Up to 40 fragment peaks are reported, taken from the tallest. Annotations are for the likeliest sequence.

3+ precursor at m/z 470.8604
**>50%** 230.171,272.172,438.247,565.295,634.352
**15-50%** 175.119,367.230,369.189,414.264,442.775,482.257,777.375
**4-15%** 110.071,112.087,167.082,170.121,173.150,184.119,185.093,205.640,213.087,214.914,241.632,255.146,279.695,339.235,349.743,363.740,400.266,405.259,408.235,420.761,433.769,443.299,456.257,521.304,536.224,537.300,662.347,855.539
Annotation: y1 at 175.12 | y2 at 272.17 | y4 at 536.22 | b1 at 367.23 | b1^2 at 184.12 | b2 at 482.26 | b2^2 at 241.63 | y2-NH3 at 255.15 | y4-H3PO4 at 438.25 | b3-H3PO4 at 565.30 | b4-H3PO4 at 662.35 | b5-H3PO4 at 777.38 | a1 at 339.24 | int PD-CO at 185.09 | int PD at 213.09 | imm(H) at 110.07 | imm(R-NH3) at 112.09 | whole tag at 230.17
Ranked matches:
- (+229.16)-HDT(+79.97)PDPS(+79.97)PR: 0.99
Formula: C50[13C]4H86N15[15N]O24P2
Mass error: +0.9 ppm
Intensity explained: 65%
Backbone bonds with an ion: 5 of 8
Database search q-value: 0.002
From protein: BUD13 homolog (BUD13, Q9BRD0)
Protein positions: 145-153
Order not fixed by the main ion series: T3-D5, P6-S7

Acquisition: Species: Homo sapiens. Protein cleavage by trypsin. Tandem mass spectra were obtained on Q Exactive HF-X. Processing: isotope clusters collapsed and converted to charge 1; other peaks left as measured.